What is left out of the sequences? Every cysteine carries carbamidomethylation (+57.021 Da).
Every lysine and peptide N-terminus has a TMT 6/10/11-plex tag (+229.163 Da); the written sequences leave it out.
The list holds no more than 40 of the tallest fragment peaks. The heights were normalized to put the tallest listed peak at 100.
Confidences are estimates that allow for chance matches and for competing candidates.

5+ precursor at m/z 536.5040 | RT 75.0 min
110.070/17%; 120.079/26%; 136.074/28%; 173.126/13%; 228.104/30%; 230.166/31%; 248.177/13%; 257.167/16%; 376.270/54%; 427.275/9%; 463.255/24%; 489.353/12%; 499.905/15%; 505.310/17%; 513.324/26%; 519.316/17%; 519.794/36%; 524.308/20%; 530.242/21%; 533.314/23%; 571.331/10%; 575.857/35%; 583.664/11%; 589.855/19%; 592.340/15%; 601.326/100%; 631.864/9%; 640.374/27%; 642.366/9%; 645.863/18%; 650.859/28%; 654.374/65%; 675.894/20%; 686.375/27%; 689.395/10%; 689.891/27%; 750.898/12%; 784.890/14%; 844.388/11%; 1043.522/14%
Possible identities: unknown
Neutral mass: 2677.484 Da

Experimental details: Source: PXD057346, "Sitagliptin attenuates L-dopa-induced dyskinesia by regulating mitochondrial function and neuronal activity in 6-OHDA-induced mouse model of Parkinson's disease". Sample from Mus musculus. Conditions of this sample: run type: fraction series; material: striatum; mixed conditions: vehicle + L-dopa and sitagliptin + L-dopa; fraction: fraction 11. Proteins were cut into peptides with trypsin. Acquired on Orbitrap Exploris 240 with HCD.